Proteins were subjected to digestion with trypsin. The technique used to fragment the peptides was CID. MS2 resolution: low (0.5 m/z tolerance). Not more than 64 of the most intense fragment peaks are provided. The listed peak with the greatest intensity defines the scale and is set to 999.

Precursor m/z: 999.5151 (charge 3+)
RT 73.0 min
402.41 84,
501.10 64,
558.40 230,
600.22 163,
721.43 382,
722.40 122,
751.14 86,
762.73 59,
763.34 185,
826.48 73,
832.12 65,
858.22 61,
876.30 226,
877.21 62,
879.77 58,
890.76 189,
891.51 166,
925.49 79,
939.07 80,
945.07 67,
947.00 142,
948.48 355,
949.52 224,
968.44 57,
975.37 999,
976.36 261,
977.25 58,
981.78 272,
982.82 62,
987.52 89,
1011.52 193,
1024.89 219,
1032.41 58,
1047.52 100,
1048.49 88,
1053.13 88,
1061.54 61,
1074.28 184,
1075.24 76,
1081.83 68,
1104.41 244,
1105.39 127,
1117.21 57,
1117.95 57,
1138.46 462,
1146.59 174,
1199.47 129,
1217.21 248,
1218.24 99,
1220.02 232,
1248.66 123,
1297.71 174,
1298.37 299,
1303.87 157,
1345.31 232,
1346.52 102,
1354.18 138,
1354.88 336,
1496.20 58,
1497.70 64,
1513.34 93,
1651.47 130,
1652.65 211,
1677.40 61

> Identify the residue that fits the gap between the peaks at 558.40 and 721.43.
The residue matching the gap of 163.03 is tyrosine (Y), residue mass 163.06.

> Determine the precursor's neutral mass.
2995.523 Da [(m/z − 1.00728) × 3].

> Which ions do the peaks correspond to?
y3	402.41
y4	501.10
y5	558.40
b5	600.22
y6	721.43
y6 13C	722.40
y14++	751.14
b6	763.34
y15++	826.48
b7-H2O	858.22
b7	876.30
b7 13C	877.21
y16++	890.76
y8	891.51
y17++	947.00
y9	948.48
y9 13C	949.52
b8 or b16++	975.37
y18++	1011.52
b17++	1024.89
y10	1047.52
b19++	1081.83
b9	1104.41
b9 13C	1105.39
y20++	1117.95
b20++	1138.46
y11	1146.59
b10-H2O or y21++	1199.47
b21++	1220.02
b22++	1248.66
b23++	1298.37
b24++	1354.88

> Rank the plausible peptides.
LM[Oxidation]EPIYLVEIQC[Trioxidation]PEQVVGGIYGVLNR, fairly confident, 90%

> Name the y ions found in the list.
y3, y4, y5, y6, y8, y9, y10, y11, y14, y15, y16, y17, y18 and y20.